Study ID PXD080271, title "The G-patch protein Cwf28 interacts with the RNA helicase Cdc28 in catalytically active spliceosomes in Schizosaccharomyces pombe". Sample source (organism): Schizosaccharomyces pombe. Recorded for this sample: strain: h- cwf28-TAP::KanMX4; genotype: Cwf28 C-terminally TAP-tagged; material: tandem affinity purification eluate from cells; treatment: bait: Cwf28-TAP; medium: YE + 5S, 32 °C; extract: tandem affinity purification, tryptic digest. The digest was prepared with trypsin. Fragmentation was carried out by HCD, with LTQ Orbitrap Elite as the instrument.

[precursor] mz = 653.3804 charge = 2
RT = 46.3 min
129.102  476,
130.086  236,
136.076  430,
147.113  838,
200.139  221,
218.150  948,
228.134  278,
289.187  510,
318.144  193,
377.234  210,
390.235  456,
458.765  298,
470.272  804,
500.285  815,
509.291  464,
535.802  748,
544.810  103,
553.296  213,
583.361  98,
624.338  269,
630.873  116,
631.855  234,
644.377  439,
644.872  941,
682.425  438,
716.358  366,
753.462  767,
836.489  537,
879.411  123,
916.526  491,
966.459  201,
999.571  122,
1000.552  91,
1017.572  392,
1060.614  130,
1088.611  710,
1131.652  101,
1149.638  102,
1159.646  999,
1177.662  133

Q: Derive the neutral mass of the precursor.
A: 1304.746 Da. Working: subtract the proton mass 1.00728 from the m/z, then multiply by 2.

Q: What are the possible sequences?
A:
1. RVVDLVAYTAAK	99%

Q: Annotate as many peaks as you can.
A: 147.113: y(1) | 218.150: y(2) | 289.187: y(3) | 390.235: y(4) | 553.296: y(5) | 624.338: y(6) | 836.489: y(8) | 470.272: b(4) | 583.361: b(5) | 682.425: b(6) | 753.462: b(7) | 377.234: b(7)^2 | 916.526: b(8) | 458.765: b(8)^2 | 1017.572: b(9) | 509.291: b(9)^2 | 1088.611: b(10) | 544.810: b(10)^2 | 1159.646: b(11) | 129.102: y(1)-H2O | 130.086: y(1)-NH3 | 200.139: y(2)-H2O | 1131.652: y(11)-H2O | 999.571: b(9)-H2O | 1000.552: b(9)-NH3 | 500.285: b(9)-H2O^2 | 535.802: b(10)-H2O^2 | 1060.614: a(10) | 644.377: prec-H2O^2 | 644.872: prec-NH3^2 | 136.076: immonium Y

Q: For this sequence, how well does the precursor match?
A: The m/z should be 653.3799 in theory, so the error is +0.8 ppm.

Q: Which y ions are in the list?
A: y1, y2, y3, y4, y5, y6 and y8.

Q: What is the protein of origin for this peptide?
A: Glyceraldehyde-3-phosphate dehydrogenase 1 (tdh1, P78958), residues 323 to 334.